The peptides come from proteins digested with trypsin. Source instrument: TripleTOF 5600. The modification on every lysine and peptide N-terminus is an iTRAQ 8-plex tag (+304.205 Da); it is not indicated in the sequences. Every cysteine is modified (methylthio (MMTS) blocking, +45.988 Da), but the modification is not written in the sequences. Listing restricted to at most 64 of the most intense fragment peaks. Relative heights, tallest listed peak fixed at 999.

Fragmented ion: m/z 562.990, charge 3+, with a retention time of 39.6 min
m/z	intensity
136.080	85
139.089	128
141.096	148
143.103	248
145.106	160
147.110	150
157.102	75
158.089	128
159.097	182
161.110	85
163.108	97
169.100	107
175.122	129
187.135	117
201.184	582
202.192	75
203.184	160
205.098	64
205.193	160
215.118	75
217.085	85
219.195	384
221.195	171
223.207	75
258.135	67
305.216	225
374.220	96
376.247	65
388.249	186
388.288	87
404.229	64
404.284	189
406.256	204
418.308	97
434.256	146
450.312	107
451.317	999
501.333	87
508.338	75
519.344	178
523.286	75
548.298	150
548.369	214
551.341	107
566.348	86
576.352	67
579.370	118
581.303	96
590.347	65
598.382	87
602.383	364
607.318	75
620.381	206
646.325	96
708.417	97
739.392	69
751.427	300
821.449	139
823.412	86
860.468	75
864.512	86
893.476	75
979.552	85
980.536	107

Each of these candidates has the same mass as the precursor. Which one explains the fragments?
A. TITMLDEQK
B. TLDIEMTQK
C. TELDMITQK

Pick A, TITMLDEQK. Matched b and y ion counts: 9 for A, 4 for B and 3 for C.

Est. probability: 0.99
Fragment annotation:
mz,ion
451.32,y1 +K
579.37,y2 +Q
708.42,y3 +E
406.26,b1 +T
519.34,b2 +I
620.38,b3 +T
751.43,b4 +M
864.51,b5 +L
979.55,b6 +D
501.33,b2-H2O
602.38,b3-H2O